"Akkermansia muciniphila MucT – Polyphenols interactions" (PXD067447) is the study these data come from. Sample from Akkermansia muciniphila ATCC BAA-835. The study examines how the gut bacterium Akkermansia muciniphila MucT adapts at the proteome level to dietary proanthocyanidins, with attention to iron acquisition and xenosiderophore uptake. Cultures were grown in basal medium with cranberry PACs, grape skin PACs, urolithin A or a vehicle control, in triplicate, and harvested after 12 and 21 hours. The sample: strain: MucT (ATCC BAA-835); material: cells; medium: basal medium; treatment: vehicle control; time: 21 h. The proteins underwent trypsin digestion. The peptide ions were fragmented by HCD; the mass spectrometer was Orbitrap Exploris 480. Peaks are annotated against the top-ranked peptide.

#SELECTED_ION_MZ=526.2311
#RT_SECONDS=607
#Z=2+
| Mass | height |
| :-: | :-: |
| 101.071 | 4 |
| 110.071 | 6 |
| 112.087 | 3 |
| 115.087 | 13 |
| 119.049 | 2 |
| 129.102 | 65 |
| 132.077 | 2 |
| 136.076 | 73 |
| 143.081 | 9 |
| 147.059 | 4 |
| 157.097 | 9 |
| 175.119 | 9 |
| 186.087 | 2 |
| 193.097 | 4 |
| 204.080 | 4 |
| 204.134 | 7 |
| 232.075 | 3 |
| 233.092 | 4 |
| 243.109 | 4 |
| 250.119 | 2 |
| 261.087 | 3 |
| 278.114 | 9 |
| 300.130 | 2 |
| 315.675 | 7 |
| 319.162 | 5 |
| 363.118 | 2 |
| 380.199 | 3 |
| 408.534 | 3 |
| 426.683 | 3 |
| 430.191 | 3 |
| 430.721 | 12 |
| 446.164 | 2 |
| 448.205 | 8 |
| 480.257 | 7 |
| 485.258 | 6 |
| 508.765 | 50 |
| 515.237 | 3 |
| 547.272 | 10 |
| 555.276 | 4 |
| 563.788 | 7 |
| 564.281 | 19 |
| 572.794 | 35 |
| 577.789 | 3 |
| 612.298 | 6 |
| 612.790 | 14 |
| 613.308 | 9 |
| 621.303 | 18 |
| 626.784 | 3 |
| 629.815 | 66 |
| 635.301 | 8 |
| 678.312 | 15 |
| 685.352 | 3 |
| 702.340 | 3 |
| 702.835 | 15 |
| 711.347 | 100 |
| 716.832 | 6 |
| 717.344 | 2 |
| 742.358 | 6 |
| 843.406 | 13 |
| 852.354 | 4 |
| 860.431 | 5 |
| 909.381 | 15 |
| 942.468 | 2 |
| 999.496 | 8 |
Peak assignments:
115.087 a2
129.102 y1-H2O
143.081 b2
204.134 y2
319.162 y3
426.683 y7++
430.191 y4-H2O
448.205 y4
547.272 y5
678.312 y6
852.354 y7
909.381 y8
Suggested sequence: AAGC[Propionamide]MVEDGK
ID confidence: tentative, 40%
Neutral mass: 1050.448 Da